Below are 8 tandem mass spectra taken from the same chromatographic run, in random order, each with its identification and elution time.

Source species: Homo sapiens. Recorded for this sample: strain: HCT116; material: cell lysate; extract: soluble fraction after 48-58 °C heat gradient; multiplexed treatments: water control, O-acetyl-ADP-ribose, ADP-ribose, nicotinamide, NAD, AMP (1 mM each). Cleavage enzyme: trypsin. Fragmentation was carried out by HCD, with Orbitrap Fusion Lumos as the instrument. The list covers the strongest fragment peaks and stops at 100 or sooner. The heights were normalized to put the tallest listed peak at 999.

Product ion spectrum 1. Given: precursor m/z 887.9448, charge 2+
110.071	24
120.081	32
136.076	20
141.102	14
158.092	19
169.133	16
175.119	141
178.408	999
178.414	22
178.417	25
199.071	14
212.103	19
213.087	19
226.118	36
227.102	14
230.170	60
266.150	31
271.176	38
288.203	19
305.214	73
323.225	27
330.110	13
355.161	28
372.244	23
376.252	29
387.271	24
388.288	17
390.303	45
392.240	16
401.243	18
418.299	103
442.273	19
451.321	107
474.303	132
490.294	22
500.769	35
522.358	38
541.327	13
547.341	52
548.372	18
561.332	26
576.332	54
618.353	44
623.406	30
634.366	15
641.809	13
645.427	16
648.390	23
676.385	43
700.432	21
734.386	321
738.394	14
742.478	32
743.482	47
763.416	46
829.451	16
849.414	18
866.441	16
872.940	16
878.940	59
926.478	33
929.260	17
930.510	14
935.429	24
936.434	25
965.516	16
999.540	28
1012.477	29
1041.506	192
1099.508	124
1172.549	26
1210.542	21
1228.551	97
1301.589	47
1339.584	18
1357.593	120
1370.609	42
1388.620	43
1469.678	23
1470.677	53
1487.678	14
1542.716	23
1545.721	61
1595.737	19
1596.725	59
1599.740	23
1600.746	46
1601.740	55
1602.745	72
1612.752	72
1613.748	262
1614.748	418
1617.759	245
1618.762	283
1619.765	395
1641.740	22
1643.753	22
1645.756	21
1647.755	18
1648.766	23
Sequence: [+304.2071]-LEESYDMESVLR
ID confidence: 99%
Marked peaks: 136.076 (imm. Y), 158.092 (y1-NH3), 175.119 (y1), 271.176 (y2-NH3), 288.203 (y2), 305.214 (whole tag), 387.271 (y3), 390.303 (a1), 418.299 (b1), 474.303 (y4), 547.341 (b2), 648.390 (a3), 676.385 (b3), 734.386 (y6), 763.416 (b4), 849.414 (y7), 878.940 (precursor-H2O²⁺), 926.478 (b5), 1012.477 (y8), 1041.506 (b6), 1099.508 (y9), 1172.549 (b7), 1210.542 (y10-H2O), 1228.551 (y10), 1301.589 (b8), 1339.584 (y11-H2O), 1357.593 (y11), 1370.609 (b9-H2O), 1388.620 (b9), 1469.678 (b10-H2O), 1487.678 (b10)
Eluted at 54.9 min

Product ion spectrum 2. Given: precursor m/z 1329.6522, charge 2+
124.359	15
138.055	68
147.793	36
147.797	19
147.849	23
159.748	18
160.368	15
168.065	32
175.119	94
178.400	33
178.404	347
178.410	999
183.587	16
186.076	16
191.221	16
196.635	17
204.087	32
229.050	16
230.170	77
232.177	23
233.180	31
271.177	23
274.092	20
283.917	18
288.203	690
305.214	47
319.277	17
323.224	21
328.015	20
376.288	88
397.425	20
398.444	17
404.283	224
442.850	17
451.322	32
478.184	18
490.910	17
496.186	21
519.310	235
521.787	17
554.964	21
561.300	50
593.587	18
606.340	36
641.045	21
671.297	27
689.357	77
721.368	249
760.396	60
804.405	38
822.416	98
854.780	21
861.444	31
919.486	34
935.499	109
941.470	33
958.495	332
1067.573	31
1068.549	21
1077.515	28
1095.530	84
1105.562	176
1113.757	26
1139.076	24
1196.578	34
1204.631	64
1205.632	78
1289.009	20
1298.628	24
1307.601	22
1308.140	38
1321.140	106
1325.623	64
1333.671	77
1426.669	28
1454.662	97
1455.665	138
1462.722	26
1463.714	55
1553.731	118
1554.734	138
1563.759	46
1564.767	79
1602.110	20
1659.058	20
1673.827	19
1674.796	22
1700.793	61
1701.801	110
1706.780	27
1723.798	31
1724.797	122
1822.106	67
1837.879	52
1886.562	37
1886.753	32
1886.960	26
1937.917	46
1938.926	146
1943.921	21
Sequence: [+304.2071]-VDSDTLC[+57.0215]TEEVFPTAGAGTDLR
ID confidence: 99%
Marked peaks: 175.119 (y1), 271.177 (y2-NH3), 288.203 (y2), 305.214 (whole tag), 376.288 (a1), 404.283 (b1), 519.310 (b2), 561.300 (y5), 606.340 (b3), 689.357 (y7), 721.368 (b4), 760.396 (y8), 804.405 (b5-H2O), 822.416 (b5), 861.444 (y9), 935.499 (b6), 941.470 (y10-NH3), 958.495 (y10), 1077.515 (b7-H2O), 1095.530 (b7), 1105.562 (y11), 1196.578 (b8), 1204.631 (y12), 1205.632 (y12 isotope), 1307.601 (b9-H2O), 1321.140 (precursor-NH3²⁺), 1325.623 (b9), 1333.671 (y13), 1426.669 (a10), 1454.662 (b10), 1455.665 (b10 isotope), 1462.722 (y14), 1553.731 (b11), 1554.734 (b11 isotope), 1563.759 (y15), 1564.767 (y15 isotope), 1700.793 (b12), 1701.801 (b12 isotope), 1706.780 (y16-NH3), 1723.798 (y16), 1937.917 (y18)
Eluted at 62.3 min

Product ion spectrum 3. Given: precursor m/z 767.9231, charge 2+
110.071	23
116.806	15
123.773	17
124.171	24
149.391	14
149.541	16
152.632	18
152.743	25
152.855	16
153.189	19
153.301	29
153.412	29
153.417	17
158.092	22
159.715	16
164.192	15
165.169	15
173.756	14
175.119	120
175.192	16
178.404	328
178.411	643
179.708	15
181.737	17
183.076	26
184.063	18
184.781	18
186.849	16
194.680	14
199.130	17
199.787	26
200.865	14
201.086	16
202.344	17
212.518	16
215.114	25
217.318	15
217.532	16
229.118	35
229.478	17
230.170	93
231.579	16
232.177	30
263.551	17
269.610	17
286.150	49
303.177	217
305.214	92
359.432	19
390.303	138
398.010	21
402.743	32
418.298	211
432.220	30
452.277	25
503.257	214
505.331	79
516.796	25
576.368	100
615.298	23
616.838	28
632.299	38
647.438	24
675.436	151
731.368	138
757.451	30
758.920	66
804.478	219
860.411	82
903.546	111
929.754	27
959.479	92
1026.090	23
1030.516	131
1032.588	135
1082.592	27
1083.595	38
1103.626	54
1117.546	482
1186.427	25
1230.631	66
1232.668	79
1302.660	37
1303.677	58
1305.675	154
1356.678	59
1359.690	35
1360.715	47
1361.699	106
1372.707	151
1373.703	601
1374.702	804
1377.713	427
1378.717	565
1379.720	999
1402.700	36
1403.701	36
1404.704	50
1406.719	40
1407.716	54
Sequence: [+304.2071]-LSAVEVEAEAGR
ID confidence: 99%
Marked peaks: 158.092 (y1-NH3), 175.119 (y1), 215.114 (y2-NH3), 286.150 (y3-NH3), 303.177 (y3), 305.214 (whole tag), 390.303 (a1), 418.298 (b1), 432.220 (y4), 503.257 (y5), 505.331 (b2), 576.368 (b3), 632.299 (y6), 647.438 (a4), 675.436 (b4), 731.368 (y7), 758.920 (precursor-H2O²⁺), 804.478 (b5), 860.411 (y8), 903.546 (b6), 959.479 (y9), 1030.516 (y10), 1032.588 (b7), 1103.626 (b8), 1117.546 (y11), 1232.668 (b9), 1360.715 (b11)
Eluted at 29.1 min

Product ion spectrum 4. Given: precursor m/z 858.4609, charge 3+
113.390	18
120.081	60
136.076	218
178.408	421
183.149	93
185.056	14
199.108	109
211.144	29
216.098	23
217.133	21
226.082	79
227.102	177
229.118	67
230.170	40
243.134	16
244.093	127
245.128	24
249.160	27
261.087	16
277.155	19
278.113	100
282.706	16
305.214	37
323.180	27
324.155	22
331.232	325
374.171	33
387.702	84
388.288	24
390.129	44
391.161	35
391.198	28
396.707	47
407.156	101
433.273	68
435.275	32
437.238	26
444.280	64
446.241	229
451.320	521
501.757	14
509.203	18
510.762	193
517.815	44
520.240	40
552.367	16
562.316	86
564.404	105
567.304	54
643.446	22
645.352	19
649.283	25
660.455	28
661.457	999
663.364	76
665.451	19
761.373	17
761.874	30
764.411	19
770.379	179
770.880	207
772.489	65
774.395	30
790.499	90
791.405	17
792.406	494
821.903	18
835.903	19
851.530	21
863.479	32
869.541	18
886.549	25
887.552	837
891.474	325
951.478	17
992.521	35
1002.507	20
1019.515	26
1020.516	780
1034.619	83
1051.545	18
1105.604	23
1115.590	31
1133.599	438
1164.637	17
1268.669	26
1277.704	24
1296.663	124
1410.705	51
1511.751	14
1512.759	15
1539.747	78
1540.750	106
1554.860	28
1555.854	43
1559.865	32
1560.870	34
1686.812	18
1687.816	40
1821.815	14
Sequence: [+304.2071]-QETEVELYNEFPEPIK[+304.2071]
ID confidence: 99%
Marked peaks: 120.081 (imm. F), 136.076 (imm. Y), 183.149 (int PI-CO), 199.108 (int PE-CO), 211.144 (int PI), 216.098 (int NE-CO), 217.133 (int FP-CO), 226.082 (int NE-H2O), 227.102 (int PE), 229.118 (int EV), 243.134 (int EL), 244.093 (int NE), 245.128 (int FP), 249.160 (int LY-CO), 277.155 (int LY), 278.113 (int YN), 282.706 (y2²⁺), 305.214 (whole tag), 324.155 (int PEP), 331.232 (y3²⁺), 374.171 (int EFP), 391.161 (int NEF), 391.198 (int LYN), 407.156 (int YNE), 433.273 (b1), 435.275 (y5-H2O²⁺), 437.238 (int PEPI), 444.280 (y5²⁺), 451.320 (y1), 517.815 (y6²⁺), 520.240 (int ELYN), 562.316 (b2), 564.404 (y2), 643.446 (y3-H2O), 645.352 (b3-H2O), 661.457 (y3), 663.364 (b3), 764.411 (a4), 772.489 (y4-H2O), 774.395 (b4-H2O), 790.499 (y4), 792.406 (b4), 863.479 (a5), 869.541 (y5-H2O), 887.552 (y5), 891.474 (b5), 992.521 (a6), 1002.507 (b6-H2O), 1020.516 (b6), 1034.619 (y6), 1105.604 (a7), 1115.590 (b7-H2O), 1133.599 (b7), 1268.669 (a8), 1277.704 (y8), 1296.663 (b8), 1410.705 (b9), 1511.751 (a10), 1512.759 (a10 isotope), 1539.747 (b10), 1540.750 (b10 isotope), 1686.812 (b11)
Eluted at 73.6 min

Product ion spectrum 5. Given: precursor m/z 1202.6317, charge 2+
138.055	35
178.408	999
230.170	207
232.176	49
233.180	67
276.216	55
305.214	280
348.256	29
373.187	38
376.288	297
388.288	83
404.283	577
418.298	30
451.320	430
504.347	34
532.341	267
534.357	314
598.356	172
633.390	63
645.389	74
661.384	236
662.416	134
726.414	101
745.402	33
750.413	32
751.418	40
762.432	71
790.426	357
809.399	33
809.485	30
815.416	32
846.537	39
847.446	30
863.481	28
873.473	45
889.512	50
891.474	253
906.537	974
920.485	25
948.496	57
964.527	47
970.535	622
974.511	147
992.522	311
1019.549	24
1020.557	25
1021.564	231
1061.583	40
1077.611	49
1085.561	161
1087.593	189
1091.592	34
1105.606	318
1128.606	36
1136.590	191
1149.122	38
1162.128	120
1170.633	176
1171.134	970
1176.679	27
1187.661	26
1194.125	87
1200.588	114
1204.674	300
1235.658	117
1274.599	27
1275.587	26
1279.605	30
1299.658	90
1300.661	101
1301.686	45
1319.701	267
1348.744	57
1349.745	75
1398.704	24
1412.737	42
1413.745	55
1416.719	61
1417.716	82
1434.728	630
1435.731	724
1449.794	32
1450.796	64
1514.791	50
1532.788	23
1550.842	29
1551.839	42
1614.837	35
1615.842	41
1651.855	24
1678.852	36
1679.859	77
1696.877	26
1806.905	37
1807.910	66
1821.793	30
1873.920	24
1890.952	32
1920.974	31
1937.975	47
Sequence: [+304.2071]-VQEETTLVDDPFQM[+15.9949]K[+304.2071]
ID confidence: 99%
Marked peaks: 305.214 (whole tag), 373.187 (int PFQ), 376.288 (a1), 404.283 (b1), 451.320 (y1), 504.347 (a2), 532.341 (b2), 534.357 (y2-CH4SO), 598.356 (y2), 633.390 (a3), 661.384 (b3), 662.416 (y3-CH4SO), 726.414 (y3), 762.432 (a4), 790.426 (b4), 809.485 (y4-CH4SO), 863.481 (a5), 891.474 (b5), 906.537 (y5-CH4SO), 964.527 (a6), 970.535 (y5), 974.511 (b6-H2O), 992.522 (b6), 1021.564 (y6-CH4SO), 1077.611 (a7), 1085.561 (y6), 1087.593 (b7-H2O), 1105.606 (b7), 1136.590 (y7-CH4SO), 1170.633 (precursor-CH4SO²⁺), 1176.679 (a8), 1194.125 (precursor-NH3²⁺), 1200.588 (y7), 1204.674 (b8), 1235.658 (y8-CH4SO), 1299.658 (y8), 1300.661 (y8 isotope), 1301.686 (b9-H2O), 1319.701 (b9), 1348.744 (y9-CH4SO), 1349.745 (y9-CH4SO isotope), 1412.737 (y9), 1413.745 (y9 isotope), 1416.719 (b10-H2O), 1417.716 (b10-H2O isotope), 1434.728 (b10), 1435.731 (b10 isotope), 1449.794 (y10-CH4SO), 1550.842 (y11-CH4SO), 1551.839 (y11-CH4SO isotope), 1614.837 (y11), 1615.842 (y11 isotope), 1678.852 (b12), 1806.905 (b13), 1807.910 (b13 isotope)
Eluted at 59.3 min

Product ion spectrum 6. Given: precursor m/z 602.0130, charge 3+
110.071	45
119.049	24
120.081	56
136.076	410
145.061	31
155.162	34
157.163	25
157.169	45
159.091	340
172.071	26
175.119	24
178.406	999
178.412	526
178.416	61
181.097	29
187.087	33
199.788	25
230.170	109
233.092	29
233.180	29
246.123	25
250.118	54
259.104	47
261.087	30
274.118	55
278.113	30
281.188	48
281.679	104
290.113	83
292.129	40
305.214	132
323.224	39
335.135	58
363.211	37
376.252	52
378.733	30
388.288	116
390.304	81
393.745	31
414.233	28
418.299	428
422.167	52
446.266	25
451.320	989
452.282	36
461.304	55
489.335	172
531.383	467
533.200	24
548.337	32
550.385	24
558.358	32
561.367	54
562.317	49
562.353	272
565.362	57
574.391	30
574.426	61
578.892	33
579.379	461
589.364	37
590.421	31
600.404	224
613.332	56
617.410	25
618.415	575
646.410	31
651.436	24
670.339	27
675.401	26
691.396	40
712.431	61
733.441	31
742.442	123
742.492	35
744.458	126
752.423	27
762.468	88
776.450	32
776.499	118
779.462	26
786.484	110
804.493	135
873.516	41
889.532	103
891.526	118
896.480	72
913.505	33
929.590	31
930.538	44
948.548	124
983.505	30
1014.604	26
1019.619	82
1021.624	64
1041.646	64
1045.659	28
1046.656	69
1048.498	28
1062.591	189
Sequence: [+304.2071]-LISWSGNYQK[+304.2071]
ID confidence: 99%
Marked peaks: 136.076 (imm. Y), 145.061 (int SG), 159.091 (imm. W), 172.071 (int GN), 246.123 (int SW-CO), 250.118 (int NY-CO), 259.104 (int SGN), 274.118 (int SW), 278.113 (int NY), 281.679 (y2-NH3²⁺), 292.129 (int YQ), 305.214 (whole tag), 335.135 (int GNY), 363.211 (y3-NH3²⁺), 390.304 (a1), 418.299 (b1), 422.167 (int SGNY), 451.320 (y1), 531.383 (b2), 561.367 (y2-H2O), 562.353 (y2-NH3), 579.379 (y2), 590.421 (a3), 600.404 (b3-H2O), 618.415 (b3), 742.442 (y3), 776.499 (a4), 786.484 (b4-H2O), 804.493 (b4), 873.516 (b5-H2O), 891.526 (b5), 896.480 (y5-NH3), 913.505 (y5), 930.538 (b6-H2O), 948.548 (b6), 983.505 (y6-NH3), 1062.591 (b7)
Eluted at 52.4 min

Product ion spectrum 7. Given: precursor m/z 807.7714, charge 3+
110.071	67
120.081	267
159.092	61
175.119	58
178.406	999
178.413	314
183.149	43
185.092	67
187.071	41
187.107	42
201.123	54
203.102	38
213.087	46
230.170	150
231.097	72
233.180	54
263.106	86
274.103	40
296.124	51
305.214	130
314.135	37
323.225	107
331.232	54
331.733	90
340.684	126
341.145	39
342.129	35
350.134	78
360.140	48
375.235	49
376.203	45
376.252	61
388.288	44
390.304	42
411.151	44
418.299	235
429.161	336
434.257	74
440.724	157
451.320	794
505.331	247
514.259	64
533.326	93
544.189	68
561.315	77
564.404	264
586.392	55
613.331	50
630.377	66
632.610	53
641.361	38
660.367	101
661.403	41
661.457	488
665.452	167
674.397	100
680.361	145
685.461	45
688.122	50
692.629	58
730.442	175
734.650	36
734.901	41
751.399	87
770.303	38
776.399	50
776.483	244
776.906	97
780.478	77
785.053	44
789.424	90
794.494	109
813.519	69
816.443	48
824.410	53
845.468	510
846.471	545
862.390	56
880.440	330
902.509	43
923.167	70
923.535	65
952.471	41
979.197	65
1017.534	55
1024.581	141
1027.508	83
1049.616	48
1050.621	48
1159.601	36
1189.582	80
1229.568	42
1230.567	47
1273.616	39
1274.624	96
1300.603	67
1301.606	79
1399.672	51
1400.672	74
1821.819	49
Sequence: [+304.2071]-LSPQDPSEDVSSVDPLK[+304.2071]
ID confidence: 99%
Marked peaks: 296.124 (int PSE-H2O), 305.214 (whole tag), 314.135 (int PSE), 331.232 (y3²⁺), 341.145 (int PQD), 390.304 (a1), 418.299 (b1), 429.161 (int DPSE), 451.320 (y1), 505.331 (b2), 564.404 (y2), 661.457 (y3), 730.442 (b4), 776.483 (y4), 845.468 (b5), 846.471 (b5 isotope), 1049.616 (y7), 1050.621 (y7 isotope), 1273.616 (b9)
Further peaks fit a co-eluting peptide: [+304.2071]-EVM[+15.9949]AEFSDAVTEETLK[+304.2071] [z=3] - 533.326 (b2), 665.452 (y3), 680.361 (b3), 751.399 (b4), 794.494 (y4), 880.440 (b5), 923.535 (y5), 1024.581 (y6), 1027.508 (b6), 1229.568 (b8), 1300.603 (b9), 1399.672 (b10)
Eluted at 58.5 min

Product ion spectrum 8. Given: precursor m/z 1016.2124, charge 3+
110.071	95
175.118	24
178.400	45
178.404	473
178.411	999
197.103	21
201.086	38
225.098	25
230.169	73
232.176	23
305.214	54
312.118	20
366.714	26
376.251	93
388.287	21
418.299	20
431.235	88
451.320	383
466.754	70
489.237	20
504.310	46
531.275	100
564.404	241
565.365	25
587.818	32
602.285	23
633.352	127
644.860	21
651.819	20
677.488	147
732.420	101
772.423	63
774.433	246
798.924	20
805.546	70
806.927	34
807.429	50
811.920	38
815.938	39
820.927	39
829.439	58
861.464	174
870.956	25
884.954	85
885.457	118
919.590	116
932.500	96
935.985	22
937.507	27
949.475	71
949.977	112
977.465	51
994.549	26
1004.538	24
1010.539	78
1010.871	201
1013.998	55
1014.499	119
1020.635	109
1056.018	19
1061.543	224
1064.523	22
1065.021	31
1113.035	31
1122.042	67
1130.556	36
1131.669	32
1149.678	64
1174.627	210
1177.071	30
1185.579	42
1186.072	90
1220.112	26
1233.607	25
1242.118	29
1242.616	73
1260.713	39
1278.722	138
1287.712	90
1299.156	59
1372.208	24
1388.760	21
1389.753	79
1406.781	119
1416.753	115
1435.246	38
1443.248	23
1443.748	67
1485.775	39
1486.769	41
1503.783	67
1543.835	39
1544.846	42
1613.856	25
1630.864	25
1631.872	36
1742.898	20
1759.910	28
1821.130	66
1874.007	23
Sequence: [+304.2071]-AQEVEAELLESHQEETNQLLK[+304.2071]
ID confidence: 99%
Marked peaks: 110.071 (imm. H), 197.103 (int SH-CO), 201.086 (int EA), 225.098 (int SH), 305.214 (whole tag), 376.251 (b1), 451.320 (y1), 504.310 (b2), 564.404 (y2), 633.352 (b3), 677.488 (y3), 732.420 (b4), 772.423 (y10²⁺), 805.546 (y4), 806.927 (y11-H2O²⁺), 807.429 (y11-NH3²⁺), 811.920 (b12-H2O²⁺), 815.938 (y11²⁺), 820.927 (b12²⁺), 861.464 (b5), 884.954 (b13²⁺), 885.457 (b13²⁺ isotope), 919.590 (y5), 932.500 (b6), 949.475 (b14²⁺), 949.977 (b14²⁺ isotope), 1010.539 (precursor-NH3³⁺), 1010.871 (precursor-NH3³⁺ isotope), 1013.998 (b15²⁺), 1014.499 (b15²⁺ isotope), 1020.635 (y6), 1061.543 (b7), 1064.523 (b16²⁺), 1065.021 (b16²⁺ isotope), 1113.035 (b17-NH3²⁺), 1131.669 (y7-H2O), 1149.678 (y7), 1174.627 (b8), 1185.579 (b18²⁺), 1186.072 (b18²⁺ isotope), 1233.607 (b19-NH3²⁺), 1242.118 (b19²⁺), 1242.616 (b19²⁺ isotope), 1260.713 (y8-H2O), 1278.722 (y8), 1287.712 (b9), 1388.760 (y9-H2O), 1389.753 (y9-NH3), 1406.781 (y9), 1416.753 (b10), 1485.775 (b11-H2O), 1486.769 (b11-NH3), 1503.783 (b11), 1543.835 (y10), 1544.846 (y10 isotope), 1613.856 (y11-NH3), 1630.864 (y11), 1631.872 (y11 isotope), 1742.898 (y12-NH3), 1759.910 (y12)
Eluted at 65.8 min